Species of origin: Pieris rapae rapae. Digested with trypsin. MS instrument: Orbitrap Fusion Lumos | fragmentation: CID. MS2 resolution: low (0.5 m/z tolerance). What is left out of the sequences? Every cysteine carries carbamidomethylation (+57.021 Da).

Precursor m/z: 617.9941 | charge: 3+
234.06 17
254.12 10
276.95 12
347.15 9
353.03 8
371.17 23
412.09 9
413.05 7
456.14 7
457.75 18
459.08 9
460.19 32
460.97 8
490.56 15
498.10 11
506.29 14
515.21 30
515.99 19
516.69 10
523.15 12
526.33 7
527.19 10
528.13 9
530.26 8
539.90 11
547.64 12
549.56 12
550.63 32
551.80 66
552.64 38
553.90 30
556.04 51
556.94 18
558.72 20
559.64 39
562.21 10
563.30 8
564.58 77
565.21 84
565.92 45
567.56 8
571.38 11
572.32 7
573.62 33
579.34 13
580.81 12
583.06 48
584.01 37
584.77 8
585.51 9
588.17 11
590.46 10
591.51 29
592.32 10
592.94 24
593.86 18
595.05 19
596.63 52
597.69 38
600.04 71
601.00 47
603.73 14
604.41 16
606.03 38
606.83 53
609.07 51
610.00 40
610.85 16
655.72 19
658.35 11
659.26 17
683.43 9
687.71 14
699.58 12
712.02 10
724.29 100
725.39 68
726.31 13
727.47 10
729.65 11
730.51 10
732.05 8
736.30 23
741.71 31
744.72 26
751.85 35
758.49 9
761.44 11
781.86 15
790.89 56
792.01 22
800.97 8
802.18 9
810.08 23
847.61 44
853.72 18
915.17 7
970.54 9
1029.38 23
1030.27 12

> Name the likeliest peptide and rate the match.
  ASIVKNEGDDVTYLLSK, probability 99%

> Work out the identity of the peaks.
* 234.06 = y2
* 347.15 = y3
* 460.19 = y4
* 724.29 = y6
* 527.19 = y9^2+
* 556.04 = y10^2+
* 741.71 = y13^2+
* 790.89 = y14^2+
* 847.61 = y15^2+
* 371.17 = b4
* 457.75 = b9^2+
* 1029.38 = b10
* 515.21 = b10^2+
* 565.21 = b11^2+
* 810.08 = b15^2+
* 853.72 = b16^2+
* 254.12 = b3-H2O
* 1030.27 = b10 iso1

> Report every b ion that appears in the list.
b4, b9, b10, b11, b15 and b16.

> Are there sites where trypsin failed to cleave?
The number of missed sites is 1: after K5.